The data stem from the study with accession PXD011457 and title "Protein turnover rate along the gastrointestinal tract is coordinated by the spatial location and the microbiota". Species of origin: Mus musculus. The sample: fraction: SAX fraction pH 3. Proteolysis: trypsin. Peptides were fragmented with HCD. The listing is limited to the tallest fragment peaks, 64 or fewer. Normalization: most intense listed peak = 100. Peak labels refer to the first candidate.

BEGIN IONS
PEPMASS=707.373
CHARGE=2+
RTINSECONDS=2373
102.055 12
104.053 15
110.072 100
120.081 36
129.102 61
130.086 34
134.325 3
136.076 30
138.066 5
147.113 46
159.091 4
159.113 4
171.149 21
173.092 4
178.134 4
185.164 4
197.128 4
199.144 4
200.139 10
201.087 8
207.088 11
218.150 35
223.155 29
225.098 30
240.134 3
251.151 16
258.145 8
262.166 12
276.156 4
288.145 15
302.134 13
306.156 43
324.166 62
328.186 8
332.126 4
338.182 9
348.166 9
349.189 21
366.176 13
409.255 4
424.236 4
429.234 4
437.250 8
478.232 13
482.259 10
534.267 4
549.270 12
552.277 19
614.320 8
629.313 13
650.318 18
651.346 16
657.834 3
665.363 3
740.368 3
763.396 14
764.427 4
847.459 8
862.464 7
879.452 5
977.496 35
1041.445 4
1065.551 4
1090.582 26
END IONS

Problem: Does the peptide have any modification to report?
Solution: None.

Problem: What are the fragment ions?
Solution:
imm(E): 102.055
imm(M): 104.053
imm(H): 110.072
y1-H2O: 129.102
y1-NH3: 130.086
y1: 147.113
a2: 159.113
int. TA: 173.092
y2-H2O: 200.139
int. AE: 201.087
int. SH-H2O: 207.088
y2: 218.150
int. HI-CO: 223.155
int. SH: 225.098
int. HI: 251.151
int. TAE: 302.134
b3-H2O: 306.156
b3: 324.166
int. IDV: 328.186
int. AEM: 332.126
int. SHI: 338.182
y3: 349.189
int. HID: 366.176
a4: 409.255
b8-H2O++: 424.236
int. DVIT: 429.234
b4: 437.250
y4: 478.232
b5-H2O: 534.267
y5: 549.270
b5: 552.277
y11++: 614.320
y6: 650.318
b6: 651.346
y12++: 657.834
y7: 763.396
b7: 764.427
b8-H2O: 847.459
y8: 862.464
y9: 977.496
b10: 1065.551
y10: 1090.582

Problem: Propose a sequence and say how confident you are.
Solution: VSHIDVITAEMAK
Conf.: 99%